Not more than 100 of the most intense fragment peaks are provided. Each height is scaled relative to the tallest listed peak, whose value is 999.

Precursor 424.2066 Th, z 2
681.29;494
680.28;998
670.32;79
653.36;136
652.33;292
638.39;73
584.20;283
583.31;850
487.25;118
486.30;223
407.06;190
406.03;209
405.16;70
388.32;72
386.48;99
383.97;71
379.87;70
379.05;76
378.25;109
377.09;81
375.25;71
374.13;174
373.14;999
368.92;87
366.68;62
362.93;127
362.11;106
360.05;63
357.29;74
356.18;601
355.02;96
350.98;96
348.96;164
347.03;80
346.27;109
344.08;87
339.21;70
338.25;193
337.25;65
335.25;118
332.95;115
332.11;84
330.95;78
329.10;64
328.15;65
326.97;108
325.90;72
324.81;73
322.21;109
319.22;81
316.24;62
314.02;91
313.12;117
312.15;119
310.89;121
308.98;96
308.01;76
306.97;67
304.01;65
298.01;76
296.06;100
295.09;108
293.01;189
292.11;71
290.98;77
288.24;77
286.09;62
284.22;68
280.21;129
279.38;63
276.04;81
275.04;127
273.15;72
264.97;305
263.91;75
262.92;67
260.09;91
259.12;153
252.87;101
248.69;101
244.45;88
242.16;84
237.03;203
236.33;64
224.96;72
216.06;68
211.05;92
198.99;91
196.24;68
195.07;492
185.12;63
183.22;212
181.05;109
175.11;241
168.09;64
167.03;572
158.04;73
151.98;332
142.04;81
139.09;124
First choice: S[Phospho]PPIPTR [firm, 99%]
Formula: C34H59N10O13P
Theoretical neutral mass: 846.4001 Da
Mass error: -1.7 ppm
Share of listed intensity explained: 43%
Bond coverage: 5 of 6
Neutral mass: 846.399 Da
Assigned peaks: {"y1": 175.11, "y3": 373.14, "y4": 486.30, "y5": 583.31, "y6": 680.28, "b2": 264.97, "b3": 362.11, "y1-NH3": 158.04, "y2-NH3": 259.12, "y3-NH3": 356.18, "b2-H3PO4": 167.03, "b3-H2O": 344.08, "b4-H3PO4": 377.09, "a2": 237.03, "y3-NH3 13C": 357.29, "y3 13C": 374.13, "y5 13C": 584.20, "y6 13C": 681.29}

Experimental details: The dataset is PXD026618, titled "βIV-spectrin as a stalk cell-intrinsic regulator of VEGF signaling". The sample originates from Mus musculus. The study asks how the cytoskeletal protein betaIV-spectrin regulates sprouting angiogenesis and VEGF receptor 2 signaling. Proteomes and phosphoproteomes of control and betaIV-spectrin knockdown (shRNA) mouse embryonic endothelial cells were compared by label-free LC-MS/MS. Sample details: material: endothelial cells; extract: phosphopeptide enrichment, Fe-NTA. Spectrometer: Orbitrap Fusion Lumos. MS2 resolution: low (0.5 m/z tolerance).